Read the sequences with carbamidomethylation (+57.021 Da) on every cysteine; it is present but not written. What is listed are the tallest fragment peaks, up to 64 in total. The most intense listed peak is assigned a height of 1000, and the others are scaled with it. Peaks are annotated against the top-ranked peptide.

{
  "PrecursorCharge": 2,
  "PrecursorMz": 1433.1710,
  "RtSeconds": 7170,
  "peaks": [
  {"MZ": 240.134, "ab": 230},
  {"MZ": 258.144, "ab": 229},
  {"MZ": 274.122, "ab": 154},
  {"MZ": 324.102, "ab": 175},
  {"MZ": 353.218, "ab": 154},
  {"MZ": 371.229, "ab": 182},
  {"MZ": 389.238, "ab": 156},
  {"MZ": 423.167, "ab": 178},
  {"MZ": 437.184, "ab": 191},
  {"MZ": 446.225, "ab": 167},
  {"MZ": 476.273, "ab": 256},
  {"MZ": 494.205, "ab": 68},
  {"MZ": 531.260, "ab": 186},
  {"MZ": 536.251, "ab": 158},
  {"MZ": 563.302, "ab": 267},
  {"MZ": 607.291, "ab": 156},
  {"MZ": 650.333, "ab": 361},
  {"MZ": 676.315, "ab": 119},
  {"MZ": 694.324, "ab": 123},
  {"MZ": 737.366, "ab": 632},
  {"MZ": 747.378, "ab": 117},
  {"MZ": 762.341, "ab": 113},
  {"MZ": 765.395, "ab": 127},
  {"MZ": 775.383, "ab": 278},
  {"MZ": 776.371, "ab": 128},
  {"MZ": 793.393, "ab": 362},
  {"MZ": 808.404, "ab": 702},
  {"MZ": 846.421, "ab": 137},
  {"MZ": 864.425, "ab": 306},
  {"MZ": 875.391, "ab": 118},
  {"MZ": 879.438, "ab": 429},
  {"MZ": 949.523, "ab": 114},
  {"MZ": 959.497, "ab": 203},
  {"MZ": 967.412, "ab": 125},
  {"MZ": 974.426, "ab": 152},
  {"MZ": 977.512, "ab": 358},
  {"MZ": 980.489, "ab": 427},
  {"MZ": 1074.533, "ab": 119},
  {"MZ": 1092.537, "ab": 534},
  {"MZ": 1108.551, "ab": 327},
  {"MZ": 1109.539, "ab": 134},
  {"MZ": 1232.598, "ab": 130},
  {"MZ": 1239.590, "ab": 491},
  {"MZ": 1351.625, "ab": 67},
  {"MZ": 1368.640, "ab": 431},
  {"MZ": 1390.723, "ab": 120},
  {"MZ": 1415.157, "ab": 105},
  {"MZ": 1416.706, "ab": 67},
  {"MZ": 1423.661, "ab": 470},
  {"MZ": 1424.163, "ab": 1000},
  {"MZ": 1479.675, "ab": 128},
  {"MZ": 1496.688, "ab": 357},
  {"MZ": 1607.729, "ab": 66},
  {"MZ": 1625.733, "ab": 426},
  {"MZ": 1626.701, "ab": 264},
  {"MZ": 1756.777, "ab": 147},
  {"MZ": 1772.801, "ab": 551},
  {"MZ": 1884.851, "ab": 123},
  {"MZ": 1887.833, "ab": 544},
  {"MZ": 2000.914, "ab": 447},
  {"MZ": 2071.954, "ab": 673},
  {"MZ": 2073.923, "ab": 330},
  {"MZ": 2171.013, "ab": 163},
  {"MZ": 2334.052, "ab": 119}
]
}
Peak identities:
m/z 240.134: b2-H2O
m/z 258.144: b2
m/z 274.122: internal-LC
m/z 324.102: internal-CY
m/z 353.218: b3-H2O
m/z 371.229: b3
m/z 389.238: y3
m/z 423.167: internal-CYV
m/z 437.184: internal-LCY
m/z 476.273: y4
m/z 494.205: internal-CYVA
m/z 531.260: b4
m/z 536.251: internal-LCYV
m/z 563.302: y5
m/z 650.333: y6
m/z 676.315: b5-H2O
m/z 694.324: b5
m/z 737.366: y7
m/z 765.395: a6
m/z 775.383: b6-H2O
m/z 776.371: b6-NH3
m/z 793.393: b6
m/z 808.404: y8
m/z 846.421: b7-H2O
m/z 864.425: b7
m/z 879.438: y9
m/z 959.497: b8-H2O
m/z 977.512: b8
m/z 980.489: y10
m/z 1074.533: b9-H2O
m/z 1092.537: b9
m/z 1108.551: y11
m/z 1239.590: b10
m/z 1351.625: b11-NH3
m/z 1368.640: b11
m/z 1423.661: precursor-H2O++
m/z 1424.163: precursor-NH3++
m/z 1479.675: b12-NH3
m/z 1496.688: b12
m/z 1607.729: b13-H2O
m/z 1625.733: b13
m/z 1756.777: b14
m/z 1772.801: y16
m/z 1884.851: b15
m/z 1887.833: y17
m/z 2000.914: y18
m/z 2071.954: y19
m/z 2171.013: y20
m/z 2334.052: y21
Peptide call: EKLCYVALDFEQEMQTAASSSSLEK isolated at M+1, highly likely
Chemical formula: C122H194N30O45S2
Calculated mass: 2863.3256 Da
Intensity explained: 87%
Observed mass: 2864.327 Da (M+1 peak)

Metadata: Biological source: Nematostella vectensis. Protease for the digest: trypsin. Spectra were acquired by HCD fragmentation; the instrument was Q Exactive.